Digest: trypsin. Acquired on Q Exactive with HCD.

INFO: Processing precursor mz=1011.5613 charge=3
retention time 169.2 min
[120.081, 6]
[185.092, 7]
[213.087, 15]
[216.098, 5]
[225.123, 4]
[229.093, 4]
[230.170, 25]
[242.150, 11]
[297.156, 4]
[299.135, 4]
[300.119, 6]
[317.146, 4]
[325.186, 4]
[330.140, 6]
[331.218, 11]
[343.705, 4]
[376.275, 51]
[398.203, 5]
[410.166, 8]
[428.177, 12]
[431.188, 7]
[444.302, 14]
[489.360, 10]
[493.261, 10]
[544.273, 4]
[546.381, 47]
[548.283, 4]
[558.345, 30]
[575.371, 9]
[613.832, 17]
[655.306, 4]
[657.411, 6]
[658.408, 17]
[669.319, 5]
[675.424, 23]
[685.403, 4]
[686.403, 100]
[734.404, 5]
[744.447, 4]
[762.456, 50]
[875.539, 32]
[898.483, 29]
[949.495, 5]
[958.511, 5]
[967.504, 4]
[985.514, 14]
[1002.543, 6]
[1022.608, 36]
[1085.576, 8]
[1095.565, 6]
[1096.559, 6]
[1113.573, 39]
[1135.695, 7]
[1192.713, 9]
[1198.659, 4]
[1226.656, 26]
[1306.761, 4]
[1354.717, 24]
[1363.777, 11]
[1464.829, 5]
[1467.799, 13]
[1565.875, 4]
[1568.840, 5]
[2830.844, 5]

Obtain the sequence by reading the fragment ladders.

From precursor m/z 1011.5613 and charge 3+, the neutral mass comes to 3031.662 Da.

Starting from water plus a proton (19.018), the y series reads from the C-terminus:
y1 376.275: +357.257 = K(+229.16)
y2 489.360: +113.085 = L/I
y3 546.381: +57.021 = G
y4 675.424: +129.043 = E
y5 762.456: +87.032 = S
y6 875.539: +113.083 = L/I
y7 1022.608: +147.069 = F
y8 1135.695: +113.087 = L/I
y9 1192.713: +57.018 = G
y10 1306.761: +114.048 = N
y11 1363.777: +57.016 = G
y12 1464.829: +101.052 = T
y13 1565.875: +101.046 = T
From the last y ion up to MH+: 1466.79 = a stretch that the mass alone does not identify

For the b series, read from the N-terminus and start from a proton (1.007):
b1 331.218: +330.211 = T with the terminal +229.16
b2 444.302: +113.084 = L/I
b3 558.345: +114.043 = N
b4 686.403: +128.058 = Q
b6 898.483: +212.080 = possibly D + P (order not shown)
b7 985.514: +87.031 = S
b8 1113.573: +128.059 = Q
b9 1226.656: +113.083 = L/I
b10 1354.717: +128.061 = Q
b11 1467.799: +113.082 = L/I
b12 1568.840: +101.041 = T

These singly charged ions give only part of the sequence: [TMT6plex]-TLNQ<gap 212.080>SQLQLTTGNGLFLSEGLK[TMT6plex]. I and L are not distinguished.

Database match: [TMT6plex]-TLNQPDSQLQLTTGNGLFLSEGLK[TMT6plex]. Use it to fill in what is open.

Gap 212.080 -> PD (212.080)
Whole peptide: calculated 3031.660 Da, measured 3031.662.

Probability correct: 0.99
Peak annotations:
376.275,y1
489.360,y2
546.381,y3
675.424,y4
762.456,y5
875.539,y6
1022.608,y7
1135.695,y8
1192.713,y9
1306.761,y10
1363.777,y11
1464.829,y12
1565.875,y13
331.218,b1
444.302,b2
558.345,b3
686.403,b4
898.483,b6
985.514,b7
1113.573,b8
1226.656,b9
1354.717,b10
1467.799,b11
1568.840,b12
657.411,y4-H2O
744.447,y5-H2O
967.504,b7-H2O
1095.565,b8-H2O
658.408,a4
1085.576,a8
1198.659,a9
185.092,internal PD-CO
213.087,internal PD
216.098,internal SQ
229.093,internal GNG
242.150,internal QL
300.119,internal PDS
330.140,internal TGNG
428.177,internal QPDS
669.319,internal PDSQLQ
120.081,F immonium
230.170,tag ion